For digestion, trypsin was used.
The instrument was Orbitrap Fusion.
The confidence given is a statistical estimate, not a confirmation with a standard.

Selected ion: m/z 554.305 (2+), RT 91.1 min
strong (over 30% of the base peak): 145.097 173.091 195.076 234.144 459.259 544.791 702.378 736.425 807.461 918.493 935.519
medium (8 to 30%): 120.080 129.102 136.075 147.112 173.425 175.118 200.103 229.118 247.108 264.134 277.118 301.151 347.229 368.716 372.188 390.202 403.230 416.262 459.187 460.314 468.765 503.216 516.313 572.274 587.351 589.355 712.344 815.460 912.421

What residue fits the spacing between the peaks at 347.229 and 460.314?
With a residue mass of 113.084, leucine or isoleucine (L/I) matches the gap of 113.085.

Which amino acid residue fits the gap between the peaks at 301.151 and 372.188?
The distance between the peaks is 71.037, which fits the residue mass of alanine (A), 71.037.

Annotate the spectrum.
147.112 = y1 +K; 234.144 = y2 +S; 347.229 = y3 +L; 460.314 = y4 +L; 589.355 = y5 +E; 736.425 = y6 +F; 368.716 = y6 2+; 807.461 = y7 +A; 935.519 = y8 +Q; 173.091 = b2 +TA; 301.151 = b3 +Q; 372.188 = b4 +A; 129.102 = y1-H2O; 918.493 = y8-NH3; 459.259 = y8-H2O 2+; 145.097 = a2; 200.103 = int(AQ); 277.118 = int(FE); 390.202 = int(FEL); 120.080 = immonium F

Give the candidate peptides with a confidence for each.
1. TAQAFELLSK - 0.99
Probably mixed in: QYLDALVER (2+), giving 175.118 = y1; 403.230 = y3; 516.313 = y4; 587.351 = y5; 702.378 = y6; 815.460 = y7